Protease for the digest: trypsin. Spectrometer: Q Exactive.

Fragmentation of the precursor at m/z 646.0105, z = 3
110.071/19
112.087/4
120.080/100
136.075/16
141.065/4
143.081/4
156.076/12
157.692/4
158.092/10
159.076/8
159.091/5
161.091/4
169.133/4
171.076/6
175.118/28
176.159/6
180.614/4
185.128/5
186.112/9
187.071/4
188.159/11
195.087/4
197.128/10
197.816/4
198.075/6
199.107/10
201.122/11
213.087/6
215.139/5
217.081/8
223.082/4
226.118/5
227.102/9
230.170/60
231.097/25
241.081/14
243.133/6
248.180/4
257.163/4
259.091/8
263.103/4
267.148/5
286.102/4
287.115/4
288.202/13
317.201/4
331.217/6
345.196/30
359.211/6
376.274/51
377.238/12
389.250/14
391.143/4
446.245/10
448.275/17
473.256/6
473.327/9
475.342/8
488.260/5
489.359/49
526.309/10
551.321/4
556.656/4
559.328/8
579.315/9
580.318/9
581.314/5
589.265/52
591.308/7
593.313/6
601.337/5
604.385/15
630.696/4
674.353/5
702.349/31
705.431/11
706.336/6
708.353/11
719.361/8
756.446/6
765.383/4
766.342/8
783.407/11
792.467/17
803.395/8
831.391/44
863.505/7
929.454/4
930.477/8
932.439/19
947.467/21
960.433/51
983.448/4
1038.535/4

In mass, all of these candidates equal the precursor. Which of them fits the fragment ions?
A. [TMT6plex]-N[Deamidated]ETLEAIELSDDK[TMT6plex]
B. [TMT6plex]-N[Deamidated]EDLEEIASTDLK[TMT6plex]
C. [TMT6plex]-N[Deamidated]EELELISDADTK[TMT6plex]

Candidate B. The b and y ions that match come to 2 for A, 11 for B and 2 for C.

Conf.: 0.98
Annotation:
- y1, 376.27
- y2, 489.36
- y3, 604.39
- y4, 705.43
- y5, 792.47
- y6, 863.51
- b1, 345.20
- b3, 589.27
- b4, 702.35
- b5, 831.39
- b6, 960.43
- a1, 317.20
- a2, 446.25
- a4, 674.35
- a5, 803.40
- a6, 932.44
- whole tag, 230.17